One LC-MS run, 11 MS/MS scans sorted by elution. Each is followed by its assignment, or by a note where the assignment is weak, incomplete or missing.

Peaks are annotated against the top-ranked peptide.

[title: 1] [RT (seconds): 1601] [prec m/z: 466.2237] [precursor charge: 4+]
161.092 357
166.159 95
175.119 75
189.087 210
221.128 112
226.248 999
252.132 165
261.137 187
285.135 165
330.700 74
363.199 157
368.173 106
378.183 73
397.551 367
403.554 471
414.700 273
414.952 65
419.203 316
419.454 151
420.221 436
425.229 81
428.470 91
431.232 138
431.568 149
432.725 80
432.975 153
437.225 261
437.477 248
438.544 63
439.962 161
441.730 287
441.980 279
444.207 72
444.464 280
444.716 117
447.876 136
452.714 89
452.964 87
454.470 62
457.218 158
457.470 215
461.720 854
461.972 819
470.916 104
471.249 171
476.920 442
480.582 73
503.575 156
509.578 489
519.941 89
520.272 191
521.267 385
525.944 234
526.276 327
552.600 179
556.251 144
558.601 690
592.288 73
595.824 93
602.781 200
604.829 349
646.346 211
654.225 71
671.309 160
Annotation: 161.092 a2 | 175.119 y1 | 189.087 b2 | 252.132 y5-H2O++ | 261.137 y5++ | 285.135 internal FH | 363.199 y3 | 403.554 y11+++ | 419.203 y14++++ | 419.454 y14++++ isotope | 420.221 y4 | 441.730 p-H3PO4++++ | 441.980 p-H3PO4++++ isotope | 444.464 y15++++ | 444.716 y15++++ isotope | 447.876 b11+++ | 461.720 p-H2O++++ | 461.972 p-H2O++++ isotope | 509.578 y13+++ | 521.267 y5 | 556.251 b5-H3PO4 | 558.601 y14+++ | 592.288 y15+++ | 595.824 y11-H2O++ | 602.781 b10++ | 604.829 y11++ | 646.346 y12-H3PO4++ | 654.225 b5 | 671.309 b11++
Peptide call: STFHT[+79.9663]PSRPIHTGTSR (0.90) or S[+79.9663]TFHTPSRPIHTGTSR (0.05)
Mods: phosphorylation on T5; Backbone bonds with an ion: 9 of 15; Stretches of unproven order: H4-T5, P6-I10, T14-S15

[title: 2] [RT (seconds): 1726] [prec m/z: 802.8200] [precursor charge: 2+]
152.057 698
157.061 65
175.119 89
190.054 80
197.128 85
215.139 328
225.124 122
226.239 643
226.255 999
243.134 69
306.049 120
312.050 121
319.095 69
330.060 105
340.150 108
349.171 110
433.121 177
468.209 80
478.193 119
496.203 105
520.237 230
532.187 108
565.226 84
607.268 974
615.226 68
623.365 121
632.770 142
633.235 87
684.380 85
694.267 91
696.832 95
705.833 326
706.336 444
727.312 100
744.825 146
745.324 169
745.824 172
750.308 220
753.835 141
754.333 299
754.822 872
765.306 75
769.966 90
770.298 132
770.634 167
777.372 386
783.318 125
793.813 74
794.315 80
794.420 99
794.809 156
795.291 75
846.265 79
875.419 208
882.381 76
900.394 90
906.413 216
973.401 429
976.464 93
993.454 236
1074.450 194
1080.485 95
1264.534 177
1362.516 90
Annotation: 215.139 a2 | 225.124 b2-H2O | 243.134 b2 | 340.150 b3-H2O | 349.171 y3 | 520.237 y5 | 607.268 y6 | 632.770 y13-H3PO4++ | 706.336 y7 | 753.835 p-H3PO4++ | 777.372 y8 | 793.813 p-H2O++ | 794.315 p-NH3++ | 900.394 b9-H3PO4 | 906.413 y9 | 993.454 y10 | 1080.485 y11 | 1264.534 y13-H3PO4 | 1362.516 y13
Peptide call: ELDS[+79.9663]SSEAVSGNSDK (0.95)
Mods: phosphorylation on S4; Backbone bonds with an ion: 9 of 14; Stretches of unproven order: E1-L2, D3-S4, G11-N12, S13-K15

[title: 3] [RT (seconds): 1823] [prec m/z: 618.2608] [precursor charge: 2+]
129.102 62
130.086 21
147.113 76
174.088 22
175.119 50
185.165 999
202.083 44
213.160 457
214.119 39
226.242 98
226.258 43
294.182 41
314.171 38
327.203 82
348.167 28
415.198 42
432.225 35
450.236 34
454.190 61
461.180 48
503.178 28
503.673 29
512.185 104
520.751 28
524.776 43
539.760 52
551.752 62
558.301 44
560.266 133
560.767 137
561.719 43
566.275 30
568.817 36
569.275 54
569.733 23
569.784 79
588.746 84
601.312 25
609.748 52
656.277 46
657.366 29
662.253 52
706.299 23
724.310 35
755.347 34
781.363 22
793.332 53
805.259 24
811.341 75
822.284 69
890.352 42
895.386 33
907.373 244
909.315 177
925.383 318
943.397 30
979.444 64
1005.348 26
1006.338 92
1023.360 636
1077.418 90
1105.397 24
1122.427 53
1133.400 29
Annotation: 129.102 y1-H2O | 130.086 y1-NH3 | 147.113 y1 | 174.088 internal NS-CO | 185.165 a2 | 202.083 internal NS | 213.160 b2 | 214.119 internal VN | 294.182 y2 | 327.203 b3 | 450.236 y4-H3PO4 | 461.180 y3 | 503.178 y8-H2O++ | 503.673 y8-NH3++ | 512.185 y8++ | 561.719 y9++ | 569.275 p-H3PO4++ | 609.748 p-NH3++ | 662.253 y5 | 724.310 y6-H3PO4 | 805.259 y6-NH3 | 811.341 y7-H3PO4 | 822.284 y6 | 909.315 y7 | 925.383 y8-H3PO4 | 1005.348 y8-H2O | 1006.338 y8-NH3 | 1023.360 y8 | 1105.397 y9-NH3 | 1122.427 y9
Peptide call: LVNSC[+57.0215]NSS[+79.9663]FK (0.90) or LVNSC[+57.0215]NS[+79.9663]SFK (0.10)
Mods: carbamidomethylation on C5 and phosphorylation on S8; Backbone bonds with an ion: 8 of 9; Stretches of unproven order: N6-S7

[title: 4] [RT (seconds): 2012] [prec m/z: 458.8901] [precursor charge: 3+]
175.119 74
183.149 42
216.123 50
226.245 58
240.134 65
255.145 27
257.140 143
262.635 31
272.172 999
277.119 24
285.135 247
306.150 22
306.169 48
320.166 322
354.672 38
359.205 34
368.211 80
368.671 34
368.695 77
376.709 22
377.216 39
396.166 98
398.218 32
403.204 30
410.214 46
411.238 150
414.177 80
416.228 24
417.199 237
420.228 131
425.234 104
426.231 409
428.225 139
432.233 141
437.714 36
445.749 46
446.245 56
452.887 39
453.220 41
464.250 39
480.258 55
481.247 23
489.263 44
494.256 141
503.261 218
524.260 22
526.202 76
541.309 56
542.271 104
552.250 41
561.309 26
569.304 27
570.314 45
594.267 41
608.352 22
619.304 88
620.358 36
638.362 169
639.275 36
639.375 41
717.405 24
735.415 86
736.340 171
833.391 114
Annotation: 175.119 y1 | 255.145 y2-NH3 | 257.140 a2 | 262.635 b4-H2O++ | 272.172 y2 | 277.119 internal FE | 285.135 b2 | 320.166 b5++ | 368.211 y7-H3PO4++ | 368.671 y6++ | 368.695 b6++ | 396.166 b3-H2O | 414.177 b3 | 416.228 b7-H2O++ | 417.199 y7++ | 425.234 b7++ | 426.231 p-H3PO4+++ | 428.225 y4-H3PO4 | 452.887 p-H2O+++ | 453.220 p-H2O+++ isotope | 481.247 y8++ | 503.261 b9-H3PO4++ | 524.260 b4-H2O | 526.202 y4 | 541.309 y5-H3PO4 | 542.271 b4 | 552.250 b9++ | 570.314 y10-H3PO4++ | 619.304 y10++ | 638.362 y6-H3PO4 | 735.415 y7-H3PO4 | 736.340 y6 | 833.391 y7
Peptide call: HFEKPPISS[+79.9663]PR (0.80) or HFEKPPIS[+79.9663]SPR (0.20)

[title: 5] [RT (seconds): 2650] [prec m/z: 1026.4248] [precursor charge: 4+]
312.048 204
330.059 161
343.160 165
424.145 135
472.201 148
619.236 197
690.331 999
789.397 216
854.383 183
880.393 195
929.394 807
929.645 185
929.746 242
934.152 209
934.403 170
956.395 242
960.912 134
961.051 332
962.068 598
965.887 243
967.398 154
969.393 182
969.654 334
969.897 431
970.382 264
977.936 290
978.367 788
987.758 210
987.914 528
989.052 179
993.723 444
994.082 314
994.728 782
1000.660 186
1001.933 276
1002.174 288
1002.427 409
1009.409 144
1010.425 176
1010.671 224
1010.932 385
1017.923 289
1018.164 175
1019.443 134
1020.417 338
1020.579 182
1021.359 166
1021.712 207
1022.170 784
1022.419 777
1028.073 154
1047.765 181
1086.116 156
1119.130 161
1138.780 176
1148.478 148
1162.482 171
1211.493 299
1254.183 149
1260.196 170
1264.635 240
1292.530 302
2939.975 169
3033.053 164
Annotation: 343.160 b3 | 472.201 b4 | 619.236 b5 | 690.331 y6 | 789.397 y7 | 854.383 y15++ | 967.398 y17-H2O++ | 969.393 y33++++ | 977.936 y18-H3PO4++ | 1001.933 p-H3PO4++++ | 1010.425 p-CH4SO++++ | 1010.671 p-CH4SO++++ isotope | 1017.923 y18-H2O++ | 1022.170 p-NH3++++ | 1022.419 p-NH3++++ isotope | 1047.765 y27+++ | 1086.116 y28+++ | 1119.130 y29+++ | 1148.478 y20++ | 1254.183 y32+++
Peptide call: DINEM[+15.9949]EVDSKQEDEENETEDAKHSES[+79.9663]AQVPEESTK (0.60) or DINEM[+15.9949]EVDSKQEDEENETEDAKHS[+79.9663]ESAQVPEESTK (0.25)

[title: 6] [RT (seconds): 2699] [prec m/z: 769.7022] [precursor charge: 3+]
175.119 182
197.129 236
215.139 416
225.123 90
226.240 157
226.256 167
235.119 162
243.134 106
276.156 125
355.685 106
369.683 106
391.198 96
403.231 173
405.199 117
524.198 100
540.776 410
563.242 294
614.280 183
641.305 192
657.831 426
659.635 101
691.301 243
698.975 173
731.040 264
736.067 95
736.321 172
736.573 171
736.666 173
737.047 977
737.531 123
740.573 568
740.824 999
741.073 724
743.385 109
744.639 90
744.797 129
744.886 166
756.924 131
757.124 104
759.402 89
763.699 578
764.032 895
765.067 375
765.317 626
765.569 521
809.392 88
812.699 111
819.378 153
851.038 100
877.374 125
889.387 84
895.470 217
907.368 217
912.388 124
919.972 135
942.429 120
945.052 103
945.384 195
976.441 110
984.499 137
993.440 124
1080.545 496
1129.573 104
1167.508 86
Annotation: 175.119 y1 | 215.139 a2 | 225.123 b2-H2O | 243.134 b2 | 403.231 y3 | 540.776 y9++ | 614.280 b10++ | 657.831 y11++ | 737.047 p-H3PO4+++ | 759.402 y6 | 763.699 p-H2O+++ | 764.032 p-NH3+++ | 819.378 y13++ | 895.470 b8-H3PO4 | 919.972 y16-H3PO4++ | 993.440 b8 | 1080.545 y9 | 1129.573 b10-H3PO4
Peptide call: ELQAIDRS[+79.9663]PHPSHQIDVER (0.90)
Mods: phosphorylation on S8; Backbone bonds with an ion: 7 of 18; Stretches of unproven order: E1-L2, Q3-D6, R7-S8, P9-H10, P11-H13, Q14-D16, V17-E18

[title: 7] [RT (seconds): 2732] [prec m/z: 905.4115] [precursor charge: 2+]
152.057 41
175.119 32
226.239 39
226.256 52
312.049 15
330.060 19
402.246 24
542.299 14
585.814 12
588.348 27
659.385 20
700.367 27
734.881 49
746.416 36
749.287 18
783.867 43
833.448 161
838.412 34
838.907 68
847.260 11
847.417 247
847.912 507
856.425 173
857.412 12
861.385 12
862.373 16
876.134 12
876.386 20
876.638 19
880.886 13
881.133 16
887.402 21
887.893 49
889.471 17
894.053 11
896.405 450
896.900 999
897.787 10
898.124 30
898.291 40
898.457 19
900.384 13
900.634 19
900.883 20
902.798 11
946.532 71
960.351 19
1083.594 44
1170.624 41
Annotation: 175.119 y1 | 402.246 y3 | 542.299 y10++ | 585.814 y11++ | 588.348 y5 | 659.385 y6 | 700.367 y13++ | 734.881 y14-H3PO4++ | 746.416 y7 | 783.867 y14++ | 833.448 y8 | 847.260 b7-NH3 | 856.425 p-H3PO4++ | 896.405 p-H2O++ | 896.900 p-NH3++ | 946.532 y9 | 960.351 b8-NH3 | 1083.594 y10 | 1170.624 y11
Peptide call: QDS[+79.9663]TQSHISSASVNLR (0.95)
Mods: phosphorylation on S3; Backbone bonds with an ion: 11 of 15; Stretches of unproven order: Q1-D2, T4-Q5, S12-V13, N14-L15

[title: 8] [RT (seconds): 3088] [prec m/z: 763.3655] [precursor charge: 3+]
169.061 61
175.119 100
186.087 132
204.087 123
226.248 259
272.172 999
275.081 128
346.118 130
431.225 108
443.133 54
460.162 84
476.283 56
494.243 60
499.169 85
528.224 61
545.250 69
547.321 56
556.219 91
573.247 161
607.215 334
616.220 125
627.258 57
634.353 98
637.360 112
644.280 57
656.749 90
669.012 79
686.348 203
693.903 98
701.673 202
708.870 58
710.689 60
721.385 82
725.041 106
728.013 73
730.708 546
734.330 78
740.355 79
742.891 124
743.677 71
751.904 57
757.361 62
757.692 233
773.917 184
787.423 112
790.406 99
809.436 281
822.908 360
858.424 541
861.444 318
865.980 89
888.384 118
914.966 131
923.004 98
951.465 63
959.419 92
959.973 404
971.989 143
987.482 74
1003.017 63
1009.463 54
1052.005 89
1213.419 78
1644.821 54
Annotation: 169.061 b2-NH3 | 175.119 y1 | 186.087 b2 | 272.172 y2 | 275.081 internal NC[+57.0215] | 346.118 b3 | 443.133 b4-NH3 | 460.162 b4 | 494.243 y8++ | 545.250 a5 | 556.219 b5-NH3 | 573.247 b5 | 627.258 b6-NH3 | 637.360 y12-H3PO4++ | 644.280 b6 | 686.348 y12++ | 693.903 y13-H3PO4++ | 701.673 y18+++ | 730.708 p-H3PO4+++ | 734.330 y6 | 742.891 y13++ | 757.361 p-H2O+++ | 757.692 p-NH3+++ | 773.917 y14-H3PO4++ | 809.436 y15-H3PO4++ | 822.908 y14++ | 858.424 y15++ | 865.980 y16-H3PO4++ | 914.966 y16++ | 923.004 y17-H3PO4++ | 959.973 b18-H3PO4++ | 971.989 y17++ | 987.482 y8 | 1003.017 y18-H3PO4++ | 1052.005 y18++
Peptide call: ANC[+57.0215]NLAC[+57.0215]LGAQKPRPPTS[+79.9663]PR (0.95)
Mods: carbamidomethylation on C3, carbamidomethylation on C7 and phosphorylation on S18; Backbone bonds with an ion: 11 of 19; Stretches of unproven order: A1-N2, G9-K12, P13-R14, P15-S18

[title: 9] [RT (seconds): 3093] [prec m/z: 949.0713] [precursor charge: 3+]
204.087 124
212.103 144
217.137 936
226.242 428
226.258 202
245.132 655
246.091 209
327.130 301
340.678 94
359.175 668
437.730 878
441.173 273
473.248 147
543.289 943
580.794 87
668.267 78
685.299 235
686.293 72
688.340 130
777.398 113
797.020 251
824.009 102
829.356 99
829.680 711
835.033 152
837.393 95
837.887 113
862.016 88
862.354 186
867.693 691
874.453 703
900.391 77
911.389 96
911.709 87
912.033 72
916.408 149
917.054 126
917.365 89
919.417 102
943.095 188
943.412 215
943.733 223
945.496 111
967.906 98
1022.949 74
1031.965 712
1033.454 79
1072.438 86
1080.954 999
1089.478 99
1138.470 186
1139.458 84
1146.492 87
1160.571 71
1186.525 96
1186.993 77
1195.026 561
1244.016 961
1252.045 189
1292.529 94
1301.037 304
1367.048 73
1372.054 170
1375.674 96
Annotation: 212.103 internal NP | 217.137 a2 | 245.132 b2 | 246.091 internal MN | 327.130 internal PND | 340.678 y6++ | 359.175 b3 | 437.730 y8++ | 441.173 internal NPND | 473.248 y9++ | 543.289 y5 | 580.794 y11++ | 668.267 b6-NH3 | 685.299 b6 | 688.340 y13++ | 777.398 y7 | 829.356 y15++ | 829.680 y22+++ | 837.393 y16-H3PO4++ | 867.693 y23+++ | 874.453 y8 | 911.389 b8 | 916.408 p-H3PO4+++ | 945.496 y9 | 967.906 y17++ | 1031.965 y19-H3PO4++ | 1072.438 y19-NH3++ | 1080.954 y19++ | 1089.478 y20-H3PO4++ | 1138.470 y20++ | 1146.492 y21-H3PO4++ | 1160.571 y11 | 1195.026 y22-H3PO4++ | 1244.016 y22++ | 1252.045 y23-H3PO4++ | 1292.529 b23++ | 1301.037 y23++ | 1375.674 y13
Peptide call: IMNPNDPEYNS[+79.9663]DSQSQAPPHPPSSR (0.98)
Mods: phosphorylation on S11; Backbone bonds with an ion: 14 of 24; Stretches of unproven order: I1-M2, P4-N5, P7-E8, Y9-N10, S11-D12, S13-Q14, S15-Q16, P21-S23, S24-R25

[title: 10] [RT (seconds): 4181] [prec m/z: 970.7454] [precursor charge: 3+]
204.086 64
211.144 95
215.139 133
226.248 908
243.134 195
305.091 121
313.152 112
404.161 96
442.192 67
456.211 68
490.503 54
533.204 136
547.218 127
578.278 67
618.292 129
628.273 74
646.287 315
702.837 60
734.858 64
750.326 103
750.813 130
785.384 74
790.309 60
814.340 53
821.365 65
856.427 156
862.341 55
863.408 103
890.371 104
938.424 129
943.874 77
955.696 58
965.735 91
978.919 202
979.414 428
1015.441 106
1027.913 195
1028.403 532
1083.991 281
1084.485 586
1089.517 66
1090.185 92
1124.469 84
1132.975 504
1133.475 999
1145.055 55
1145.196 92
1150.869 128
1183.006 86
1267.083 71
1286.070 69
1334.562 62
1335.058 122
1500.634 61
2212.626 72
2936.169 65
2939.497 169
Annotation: 215.139 a2 | 243.134 b2 | 305.091 internal SGC[+57.0215] | 404.161 internal SGC[+57.0215]V | 547.218 b5 | 578.278 y6 | 618.292 a6 | 628.273 b6-H2O | 646.287 b6 | 750.326 y8 | 790.309 y16++ | 821.365 y9 | 856.427 b8 | 862.341 y18++ | 943.874 y19++ | 978.919 y21-H3PO4++ | 979.414 y21-H3PO4++ isotope | 1015.441 y11 | 1027.913 y21++ | 1083.991 y23-H3PO4++ | 1084.485 y23-H3PO4++ isotope | 1124.469 y23-NH3++ | 1132.975 y23++ | 1133.475 y23++ isotope | 1334.562 y27++ | 1335.058 y27++ isotope
Peptide call: IESGC[+57.0215]VPLPAYGSPEGS[+79.9663]NGHAGDEGASSK (0.65) or IESGC[+57.0215]VPLPAYGS[+79.9663]PEGSNGHAGDEGASSK (0.25)

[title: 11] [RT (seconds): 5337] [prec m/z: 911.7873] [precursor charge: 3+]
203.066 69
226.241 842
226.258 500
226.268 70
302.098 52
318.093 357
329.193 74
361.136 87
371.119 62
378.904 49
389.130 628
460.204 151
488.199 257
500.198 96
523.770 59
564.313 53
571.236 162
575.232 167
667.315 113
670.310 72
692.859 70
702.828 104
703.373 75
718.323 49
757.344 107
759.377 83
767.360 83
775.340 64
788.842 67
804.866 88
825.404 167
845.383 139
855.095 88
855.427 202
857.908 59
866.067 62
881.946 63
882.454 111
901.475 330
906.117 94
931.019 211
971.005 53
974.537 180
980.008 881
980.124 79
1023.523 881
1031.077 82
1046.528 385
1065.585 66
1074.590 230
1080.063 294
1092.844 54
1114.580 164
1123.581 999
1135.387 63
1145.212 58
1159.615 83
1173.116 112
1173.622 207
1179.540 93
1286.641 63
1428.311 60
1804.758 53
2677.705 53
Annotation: 203.066 b2 | 302.098 internal DDA | 318.093 b3 | 361.136 a4 | 371.119 b4-H2O | 389.130 b4 | 460.204 a5 | 488.199 b5 | 575.232 b6 | 670.310 b7-H2O | 703.373 y7 | 757.344 b8-H2O | 767.360 y14-NH3++ | 775.340 b8 | 825.404 y15++ | 881.946 y16++ | 882.454 y16++ isotope | 901.475 y9 | 906.117 p-NH3+++ | 931.019 y18-H3PO4++ | 971.005 y18-H2O++ | 974.537 y19-H3PO4++ | 980.008 y18++ | 1023.523 y19++ | 1031.077 y20-H3PO4++ | 1074.590 y21-H3PO4++ | 1080.063 y20++ | 1114.580 y21-H2O++ | 1123.581 y21++ | 1173.116 y22++ | 1173.622 y22++ isotope
Peptide call: SDDAVSLSPVIVQRPST[+79.9663]PTPSSSGLR (0.60) or SDDAVSLSPVIVQRPS[+79.9663]TPTPSSSGLR (0.30)

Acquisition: The sample comes from Arabidopsis thaliana. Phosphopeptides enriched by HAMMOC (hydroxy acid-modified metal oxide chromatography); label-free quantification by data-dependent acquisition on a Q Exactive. Sample conditions: strain: Col-0; genotype: wild type; material: shoot; treatment: abscisic acid (ABA); dose: 50 µM; time: 90 min; extract: phosphopeptide enrichment (HAMMOC). Proteolytic enzyme: trypsin. Acquired on Q Exactive with HCD.